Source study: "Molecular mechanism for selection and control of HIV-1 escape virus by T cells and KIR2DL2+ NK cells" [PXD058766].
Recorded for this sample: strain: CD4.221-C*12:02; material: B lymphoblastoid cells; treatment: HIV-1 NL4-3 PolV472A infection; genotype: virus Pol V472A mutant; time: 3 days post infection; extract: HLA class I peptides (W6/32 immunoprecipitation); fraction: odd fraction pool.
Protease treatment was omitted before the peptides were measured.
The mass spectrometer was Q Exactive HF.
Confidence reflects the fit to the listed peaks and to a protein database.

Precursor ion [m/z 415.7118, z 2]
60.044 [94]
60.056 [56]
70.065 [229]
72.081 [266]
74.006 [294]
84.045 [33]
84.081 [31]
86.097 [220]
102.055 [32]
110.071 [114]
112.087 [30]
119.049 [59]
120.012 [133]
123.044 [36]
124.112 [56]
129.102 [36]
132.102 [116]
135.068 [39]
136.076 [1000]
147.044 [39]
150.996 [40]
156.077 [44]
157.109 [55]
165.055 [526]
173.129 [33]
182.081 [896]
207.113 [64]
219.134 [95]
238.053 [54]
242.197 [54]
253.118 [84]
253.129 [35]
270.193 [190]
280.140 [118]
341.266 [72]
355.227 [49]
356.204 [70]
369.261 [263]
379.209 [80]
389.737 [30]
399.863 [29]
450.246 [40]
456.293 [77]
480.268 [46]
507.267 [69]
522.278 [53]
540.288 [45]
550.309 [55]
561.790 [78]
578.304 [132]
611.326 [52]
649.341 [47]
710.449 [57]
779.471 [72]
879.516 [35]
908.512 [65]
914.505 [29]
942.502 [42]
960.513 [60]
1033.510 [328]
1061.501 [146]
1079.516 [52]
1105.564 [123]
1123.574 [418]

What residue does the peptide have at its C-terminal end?
Tyrosine (Y).

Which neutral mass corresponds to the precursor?
That works out to 829.409 Da: (m/z − 1.00728) × 2.

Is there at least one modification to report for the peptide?
No, none to report.

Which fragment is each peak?
y1 (182.081) | y2 (253.118) | b3 (280.140) | b4 (379.209) | b5 (450.246) | b6 (507.267) | b7 (578.304) | b8 (649.341) | a7 (550.309) | Imm-V (72.081) | Imm-H (110.071) | Imm-Y (136.076)

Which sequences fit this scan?
AAHVAGAAY
Chance of being right: 99%
Could also be: none